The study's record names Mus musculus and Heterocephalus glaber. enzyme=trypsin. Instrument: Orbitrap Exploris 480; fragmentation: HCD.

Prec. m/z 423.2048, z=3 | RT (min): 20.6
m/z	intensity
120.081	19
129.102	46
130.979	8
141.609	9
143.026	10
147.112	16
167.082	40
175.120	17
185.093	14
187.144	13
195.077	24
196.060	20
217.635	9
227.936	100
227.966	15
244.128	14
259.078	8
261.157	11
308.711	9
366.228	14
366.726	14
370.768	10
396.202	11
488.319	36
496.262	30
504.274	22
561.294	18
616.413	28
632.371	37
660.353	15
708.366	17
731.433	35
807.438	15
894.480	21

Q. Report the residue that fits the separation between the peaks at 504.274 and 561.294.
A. With a residue mass of 57.021, glycine (G) matches the gap of 57.020.

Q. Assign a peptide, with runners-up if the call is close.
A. EM(+15.99)PSVFGKDNK
Confidence: 0.99
Other possibilities: none close

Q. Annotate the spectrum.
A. F immonium 120.081, y1-H2O 129.102, y1 147.112, y2-NH3 244.128, b2-H2O 259.078, y2 261.157, y9++ 496.262, y4 504.274, y5 561.294, y6 708.366, y7 807.438, y8 894.480

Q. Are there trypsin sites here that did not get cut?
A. 1, C-terminal to K8.

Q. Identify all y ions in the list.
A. y1, y2, y4, y5, y6, y7, y8 and y9.